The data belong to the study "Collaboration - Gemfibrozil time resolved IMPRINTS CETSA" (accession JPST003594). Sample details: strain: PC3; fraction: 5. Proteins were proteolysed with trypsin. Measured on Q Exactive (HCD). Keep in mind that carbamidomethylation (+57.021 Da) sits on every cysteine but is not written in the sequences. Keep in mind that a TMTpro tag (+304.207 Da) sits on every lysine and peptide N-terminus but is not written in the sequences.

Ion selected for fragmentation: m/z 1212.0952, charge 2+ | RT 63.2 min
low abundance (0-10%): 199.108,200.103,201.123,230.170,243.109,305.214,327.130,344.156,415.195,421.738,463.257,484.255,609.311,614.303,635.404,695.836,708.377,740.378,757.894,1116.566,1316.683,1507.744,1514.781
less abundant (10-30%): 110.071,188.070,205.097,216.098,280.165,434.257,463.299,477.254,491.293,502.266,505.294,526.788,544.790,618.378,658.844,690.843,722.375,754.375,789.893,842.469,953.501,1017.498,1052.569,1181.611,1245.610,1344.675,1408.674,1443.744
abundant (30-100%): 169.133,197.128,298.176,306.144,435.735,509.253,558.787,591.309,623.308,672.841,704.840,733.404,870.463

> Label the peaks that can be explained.
m/z 205.097: y1 +W
m/z 306.144: y2 +T
m/z 502.266: y4 +PV
m/z 434.257: b1 +E
m/z 505.294: b2 +A
m/z 618.378: b3 +L
m/z 733.404: b4 +D
m/z 870.463: b5 +H
m/z 1017.498: b6 +M[Oxidation]
m/z 1116.566: b7 +V
m/z 1245.610: b8 +E
m/z 1408.674: b9 +Y
m/z 704.840: b9^2
m/z 1507.744: b10 +V
m/z 754.375: b10^2
m/z 789.893: b11^2 +A
m/z 484.255: y4-H2O
m/z 953.501: b6-CH4SO
m/z 1052.569: b7-CH4SO
m/z 1181.611: b8-CH4SO
m/z 1344.675: b9-CH4SO
m/z 695.836: b9-H2O^2
m/z 1443.744: b10-CH4SO
m/z 1514.781: b11-CH4SO
m/z 842.469: a5
m/z 280.165: int. TPV-H2O
m/z 298.176: int. TPV
m/z 344.156: int. QNT
m/z 415.195: int. AQNT
m/z 110.071: Imm-H
m/z 305.214: intact tag

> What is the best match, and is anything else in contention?
EALDHM[Oxidation]VEYVAQNTPVTW
Confidence: near certain
Could also be: nothing close

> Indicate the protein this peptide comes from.
Perilipin-3 (PLIN3, O60664), residues 399 to 416.

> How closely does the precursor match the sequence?
Error in ppm: -1.7 (calculated m/z 1212.0973).

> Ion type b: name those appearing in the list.
b1, b2, b3, b4, b5, b6, b7, b8, b9, b10 and b11.

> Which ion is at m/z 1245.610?
That peak, m/z 1245.610, is b8: the first 8 residues (EALDHMVE), charge 1+.